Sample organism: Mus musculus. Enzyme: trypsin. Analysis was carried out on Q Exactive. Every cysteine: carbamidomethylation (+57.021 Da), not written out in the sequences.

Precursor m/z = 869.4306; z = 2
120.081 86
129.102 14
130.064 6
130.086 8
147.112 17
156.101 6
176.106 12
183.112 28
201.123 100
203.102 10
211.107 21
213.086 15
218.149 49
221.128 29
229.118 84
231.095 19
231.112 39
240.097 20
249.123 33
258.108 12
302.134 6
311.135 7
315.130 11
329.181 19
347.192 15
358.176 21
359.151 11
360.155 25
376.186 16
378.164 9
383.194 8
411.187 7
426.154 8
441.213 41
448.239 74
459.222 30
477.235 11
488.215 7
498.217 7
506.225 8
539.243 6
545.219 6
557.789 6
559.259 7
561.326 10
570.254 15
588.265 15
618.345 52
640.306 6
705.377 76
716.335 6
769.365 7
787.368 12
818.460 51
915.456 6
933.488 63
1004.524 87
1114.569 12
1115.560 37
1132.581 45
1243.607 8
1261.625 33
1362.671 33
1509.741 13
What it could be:
1. EVFTEQADLSGITEAK [99%]
PTMs: none | Cleavages seen: 14 of 15 | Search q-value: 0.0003 | Protein: Serine (or cysteine) peptidase inhibitor, clade A, member 3K (Serpina3k, A0A0R4J0I1)
Fragment ions:
- y1, 147.11
- y2, 218.15
- y3, 347.19
- y4, 448.24
- y5, 561.33
- y6, 618.35
- y7, 705.38
- y8, 818.46
- y9, 933.49
- y10, 1004.52
- y11, 1132.58
- y12, 1261.63
- y13, 1362.67
- y14, 1509.74
- b2, 229.12
- b3, 376.19
- b4, 477.24
- y1-H2O, 129.10
- y1-NH3, 130.09
- y3-H2O, 329.18
- y11-H2O, 1114.57
- y11-NH3, 1115.56
- y11-H2O++, 557.79
- y12-H2O, 1243.61
- b2-H2O, 211.11
- b3-H2O, 358.18
- b4-H2O, 459.22
- b5-H2O, 588.27
- a2, 201.12
- internal TE-CO, 203.10
- internal TE-H2O, 213.09
- internal FT-CO, 221.13
- internal TE, 231.10
- internal FT-H2O, 231.11
- internal EQ-H2O, 240.10
- internal FT, 249.12
- internal EQ, 258.11
- internal TEA, 302.13
- internal QAD, 315.13
- internal FTE-H2O, 360.16
- internal FTE, 378.16
- internal FTEQ, 506.23
- imm F, 120.08